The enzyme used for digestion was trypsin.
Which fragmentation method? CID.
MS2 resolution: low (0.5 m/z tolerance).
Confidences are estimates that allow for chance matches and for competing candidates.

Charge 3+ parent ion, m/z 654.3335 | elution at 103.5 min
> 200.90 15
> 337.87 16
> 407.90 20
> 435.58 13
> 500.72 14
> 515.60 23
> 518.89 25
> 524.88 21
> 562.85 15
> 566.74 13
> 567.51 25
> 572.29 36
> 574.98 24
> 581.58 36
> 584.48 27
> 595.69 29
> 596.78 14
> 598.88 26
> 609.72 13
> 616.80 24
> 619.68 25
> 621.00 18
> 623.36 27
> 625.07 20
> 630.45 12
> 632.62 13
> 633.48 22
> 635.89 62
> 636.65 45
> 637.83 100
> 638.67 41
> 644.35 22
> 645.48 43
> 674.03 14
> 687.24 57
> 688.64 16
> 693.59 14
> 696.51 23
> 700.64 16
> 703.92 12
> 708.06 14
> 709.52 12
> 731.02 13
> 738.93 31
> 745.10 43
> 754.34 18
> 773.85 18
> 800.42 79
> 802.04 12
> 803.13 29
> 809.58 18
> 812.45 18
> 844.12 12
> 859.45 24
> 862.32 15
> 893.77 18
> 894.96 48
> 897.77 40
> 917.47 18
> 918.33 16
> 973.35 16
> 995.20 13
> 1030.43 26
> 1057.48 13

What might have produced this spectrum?
TAQLTSLAMLMLDSFYR - firm, 99%

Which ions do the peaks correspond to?
y4 572.29
b11^2 581.58
b12^2 637.83
y5 687.24
b14^2 738.93
y6 800.42
b15^2 812.45
y15^2 894.96
b9 917.47
b10 1030.43

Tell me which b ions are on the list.
b9, b10, b11, b12, b14 and b15.

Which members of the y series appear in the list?
y4, y5, y6 and y15.

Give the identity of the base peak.
The ion observed at m/z 637.83 is b12^2. It represents the first 12 residues (TAQLTSLAMLML), charge 2+.